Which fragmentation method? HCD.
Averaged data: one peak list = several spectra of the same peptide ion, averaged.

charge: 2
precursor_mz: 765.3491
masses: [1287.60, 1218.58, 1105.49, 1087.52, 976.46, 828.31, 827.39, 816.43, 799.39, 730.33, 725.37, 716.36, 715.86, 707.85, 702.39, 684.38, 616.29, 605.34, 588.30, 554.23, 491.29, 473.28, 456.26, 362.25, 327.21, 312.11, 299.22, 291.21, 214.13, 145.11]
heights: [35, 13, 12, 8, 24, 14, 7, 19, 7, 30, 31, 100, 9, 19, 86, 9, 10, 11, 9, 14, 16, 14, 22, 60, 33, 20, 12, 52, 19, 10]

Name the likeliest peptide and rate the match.
[iTRAQ4plex]-S[Phospho]LEC[Carbamidomethyl]NPNEAK[iTRAQ4plex]
Reliability: confident, 99%

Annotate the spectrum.
145.11 is intact tag, 291.21 is y1, 312.11 is b1, 327.21 is b2-H3PO4, 362.25 is y2, 456.26 is b3-H3PO4, 473.28 is y3-H2O, 491.29 is y3, 554.23 is b3, 605.34 is y4, 616.29 is b4-H3PO4, 684.38 is y5-H2O, 702.39 is y5, 716.36 is precursor-H3PO4++, 730.33 is b5-H3PO4, 816.43 is y6, 828.31 is b5, 976.46 is y7, 1218.58 is y9

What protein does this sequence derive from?
Trophozoite exported protein 1 (TEX1, Q6LFN2), residues 326 to 335.